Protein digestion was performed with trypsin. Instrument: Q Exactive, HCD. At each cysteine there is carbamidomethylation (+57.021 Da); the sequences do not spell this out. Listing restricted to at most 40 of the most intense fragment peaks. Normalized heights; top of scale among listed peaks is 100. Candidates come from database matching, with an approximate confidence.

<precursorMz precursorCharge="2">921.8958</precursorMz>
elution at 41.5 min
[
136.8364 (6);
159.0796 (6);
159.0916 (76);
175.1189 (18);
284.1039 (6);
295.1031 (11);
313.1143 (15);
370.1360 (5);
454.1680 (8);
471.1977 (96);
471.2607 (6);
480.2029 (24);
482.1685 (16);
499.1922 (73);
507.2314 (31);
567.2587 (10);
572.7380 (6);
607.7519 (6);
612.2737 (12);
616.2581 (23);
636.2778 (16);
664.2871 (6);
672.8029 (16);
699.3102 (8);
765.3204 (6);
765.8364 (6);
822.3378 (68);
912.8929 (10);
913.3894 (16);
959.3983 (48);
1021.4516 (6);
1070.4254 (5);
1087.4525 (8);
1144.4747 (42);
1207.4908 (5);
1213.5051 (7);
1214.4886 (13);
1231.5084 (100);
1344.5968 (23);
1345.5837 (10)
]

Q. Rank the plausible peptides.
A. (-17.03)-QSNWLSGQHGEEGGSMR
Probability correct: 99%

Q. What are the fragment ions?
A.
| m/z | ion |
|---|---|
| 159.0916 | imm. W |
| 175.1189 | y1 |
| 295.1031 | b3-H2O |
| 313.1143 | b3 |
| 471.1977 | y9-H2O++ |
| 480.2029 | y9++ |
| 482.1685 | b4-NH3 |
| 499.1922 | b4 |
| 507.2314 | y5 |
| 572.7380 | y11++ |
| 607.7519 | y12-NH3++ |
| 612.2737 | b5 |
| 616.2581 | y12++ |
| 636.2778 | y6 |
| 664.2871 | y13-NH3++ |
| 672.8029 | y13++ |
| 699.3102 | b6 |
| 765.3204 | y7 |
| 765.8364 | y14++ |
| 822.3378 | y8 |
| 912.8929 | precursor-H2O++ |
| 913.3894 | precursor-NH3++ |
| 959.3983 | y9 |
| 1021.4516 | b9 |
| 1070.4254 | y10-NH3 |
| 1087.4525 | y10 |
| 1144.4747 | y11 |
| 1207.4908 | b11 |
| 1213.5051 | y12-H2O |
| 1214.4886 | y12-NH3 |
| 1231.5084 | y12 |
| 1344.5968 | y13 |

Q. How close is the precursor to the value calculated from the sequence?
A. The computed m/z is 921.8948; the error is therefore +1.1 ppm.

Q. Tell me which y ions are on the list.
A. y1, y5, y6, y7, y8, y9, y10, y11, y12, y13 and y14.